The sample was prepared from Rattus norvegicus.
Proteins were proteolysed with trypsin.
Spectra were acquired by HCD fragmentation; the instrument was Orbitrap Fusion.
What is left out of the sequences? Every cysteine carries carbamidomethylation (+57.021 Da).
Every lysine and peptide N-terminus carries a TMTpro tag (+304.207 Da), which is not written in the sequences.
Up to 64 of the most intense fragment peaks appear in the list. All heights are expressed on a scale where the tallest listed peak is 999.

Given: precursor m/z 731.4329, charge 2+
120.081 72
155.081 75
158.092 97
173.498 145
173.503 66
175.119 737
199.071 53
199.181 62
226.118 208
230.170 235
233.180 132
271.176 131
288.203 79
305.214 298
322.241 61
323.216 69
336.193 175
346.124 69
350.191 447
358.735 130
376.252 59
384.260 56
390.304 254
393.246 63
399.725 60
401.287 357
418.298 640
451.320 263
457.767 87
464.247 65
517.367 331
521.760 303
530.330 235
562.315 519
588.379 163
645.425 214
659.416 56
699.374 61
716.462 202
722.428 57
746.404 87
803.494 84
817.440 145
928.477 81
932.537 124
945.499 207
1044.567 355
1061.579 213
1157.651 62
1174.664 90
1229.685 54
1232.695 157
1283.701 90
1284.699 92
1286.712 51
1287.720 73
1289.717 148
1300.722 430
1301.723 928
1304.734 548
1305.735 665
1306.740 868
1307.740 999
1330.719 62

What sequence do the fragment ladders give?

The precursor at m/z 731.4329, charge 2+, has a neutral mass of 1460.851 Da.

y series (read from the C-terminus; start 19.018, water plus a proton):
y1 175.119: +156.101 = R
y2 288.203: +113.084 = L/I
y3 401.287: +113.084 = L/I
y4 530.330: +129.043 = E
y6 746.404: +216.074 = a gap that may be D + T, or E + S (this step gives no order)
y7 817.440: +71.036 = A
y8 945.499: +128.059 = Q
y9 1044.567: +99.068 = V
Between the last y ion and the whole peptide (MH+): 417.29 = L/I with the terminal +304.21

We read the b series from the N-terminus, starting from a proton (1.007):
b1 418.298: +417.291 = L/I with the terminal +304.21
b2 517.367: +99.069 = V
b3 645.425: +128.058 = Q
b4 716.462: +71.037 = A
b5 803.494: +87.032 = S
b6 932.537: +129.043 = E
b7 1061.579: +129.042 = E
b8 1174.664: +113.085 = L/I
The whole peptide (MH+ - H2O) lies 269.18 above the last b ion, matching a gap that may be L/I + R (this step gives no order)

The match is LVQASEELLR (calculated mass 1460.852 Da). These steps cannot tell L from I.

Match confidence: secure, 99%
Ion assignments:
158.092  y1-NH3
175.119  y1
271.176  y2-NH3
288.203  y2
305.214  whole tag
346.124  int. SEE
384.260  y3-NH3
390.304  a1
401.287  y3
418.298  b1
464.247  y8-H2O(2+)
517.367  b2
530.330  y4
645.425  b3
716.462  b4
722.428  prec-H2O(2+)
746.404  y6
803.494  b5
817.440  y7
928.477  y8-NH3
932.537  b6
945.499  y8
1044.567  y9
1061.579  b7
1174.664  b8